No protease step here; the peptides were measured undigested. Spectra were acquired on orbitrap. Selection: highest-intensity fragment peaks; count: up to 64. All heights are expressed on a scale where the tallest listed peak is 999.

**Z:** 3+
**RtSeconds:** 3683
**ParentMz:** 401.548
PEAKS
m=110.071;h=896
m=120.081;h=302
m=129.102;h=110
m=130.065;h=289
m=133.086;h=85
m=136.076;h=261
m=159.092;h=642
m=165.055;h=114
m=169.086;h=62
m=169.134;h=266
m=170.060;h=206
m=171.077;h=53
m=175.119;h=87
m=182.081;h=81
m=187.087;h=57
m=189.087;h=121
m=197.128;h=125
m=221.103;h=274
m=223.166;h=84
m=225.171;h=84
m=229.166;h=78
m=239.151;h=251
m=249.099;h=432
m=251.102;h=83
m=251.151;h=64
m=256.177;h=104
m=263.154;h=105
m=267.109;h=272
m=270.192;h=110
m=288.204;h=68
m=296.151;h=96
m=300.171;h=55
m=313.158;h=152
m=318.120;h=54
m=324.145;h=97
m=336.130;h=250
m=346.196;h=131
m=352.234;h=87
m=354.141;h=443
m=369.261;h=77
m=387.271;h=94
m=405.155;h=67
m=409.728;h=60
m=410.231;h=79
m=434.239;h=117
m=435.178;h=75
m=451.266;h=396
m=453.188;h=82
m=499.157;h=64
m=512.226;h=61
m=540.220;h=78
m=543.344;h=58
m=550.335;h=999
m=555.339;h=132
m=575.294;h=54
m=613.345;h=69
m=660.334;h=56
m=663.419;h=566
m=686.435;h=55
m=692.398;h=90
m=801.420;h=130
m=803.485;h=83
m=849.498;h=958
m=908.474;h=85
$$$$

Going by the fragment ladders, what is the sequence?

Precursor record: m/z 401.548 | charge 3+ | neutral mass 1201.622 Da.

y ions in order from the C-terminus, measured from water plus a proton (19.018):
y1 182.081: +163.063 = Y
y3 451.266: +269.185 = tentatively L/I + R, order unknown
y4 550.335: +99.069 = V
y5 663.419: +113.084 = L/I
y6 849.498: +186.079 = W
MH+ minus the last y ion: 353.13 = residues not identified by this step

b ions read from the N-terminal end; the starting point is a proton (1.007):
b(n) 354.141: +353.134 = residues not identified by this step
b(n) 540.220: +186.079 = W
b(n) 908.474: +368.254 = residues not identified by this step
From the last b ion to the whole peptide (MH+ - H2O): 276.14 = tentatively L/I + Y, order unknown

The complement of y 451.266 lies 156.10 from b 908.474: R
The complement of y 182.081 lies 113.08 from b 908.474: L/I

Putting the steps together: (353.134 Da)WLVRLY. This is not a full sequence. I and L are not distinguished.

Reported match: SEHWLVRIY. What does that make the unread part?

The gap of 353.134 is SEH, calculated 353.134.
Total: 1201.624 Da calculated, 1201.622 Da from the precursor.

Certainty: confident
Identified fragments: 182.08 = y1, 451.27 = y3, 550.34 = y4, 663.42 = y5, 849.50 = y6, 354.14 = b3, 540.22 = b4, 908.47 = b7, 434.24 = y3-NH3, 336.13 = b3-H2O, 189.09 = a2, 512.23 = a4, 249.10 = internal EH-H2O, 256.18 = internal VR, 267.11 = internal EH, 270.19 = internal RI, 296.15 = internal HW-CO, 300.17 = internal WL, 324.15 = internal HW, 369.26 = internal LVR, 435.18 = internal EHW-H2O, 453.19 = internal EHW, 555.34 = internal WLVR, 110.07 = immonium H, 136.08 = immonium Y, 159.09 = immonium W